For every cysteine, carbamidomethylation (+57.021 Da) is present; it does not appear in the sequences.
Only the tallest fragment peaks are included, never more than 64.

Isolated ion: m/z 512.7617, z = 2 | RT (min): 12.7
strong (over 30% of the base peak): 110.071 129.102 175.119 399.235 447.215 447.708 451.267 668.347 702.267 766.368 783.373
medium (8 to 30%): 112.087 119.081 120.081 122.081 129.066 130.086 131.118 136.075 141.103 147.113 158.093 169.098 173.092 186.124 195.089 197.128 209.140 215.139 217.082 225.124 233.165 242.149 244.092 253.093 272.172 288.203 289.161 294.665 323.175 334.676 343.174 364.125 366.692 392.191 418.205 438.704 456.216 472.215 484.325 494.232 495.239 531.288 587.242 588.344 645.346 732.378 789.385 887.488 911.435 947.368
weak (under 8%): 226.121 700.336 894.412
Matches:
1. IQDHIENR	0.99
PTMs: none
Calculated monoisotopic mass: 1023.5098 Da
Matched intensity: 39%
Backbone bonds with an ion: 7 of 7
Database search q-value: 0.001
Measured neutral mass: 1023.509 Da
Order not shown by the fragments: none
Explained peaks: 110.071 = Imm-H, 175.119 = y1, 783.373 = y6, 668.347 = y5, 447.708 = y7-NH3++, 447.215 = y7-H2O++, 531.288 = y4, 418.205 = y3, 289.161 = y2, 334.676 = y5++, 911.435 = y7, 392.191 = y6++, 158.093 = y1-NH3, 225.124 = b2-NH3, 112.087 = Imm-R-NH3, 242.149 = b2, 456.216 = y7++, 494.232 = b4, 894.412 = y7-NH3

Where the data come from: Sample conditions: organism: human gut metagenome; material: feces (ex vivo cultured gut microbiota). Digestion enzyme: trypsin. Spectra were recorded on Orbitrap Exploris 480 using HCD fragmentation.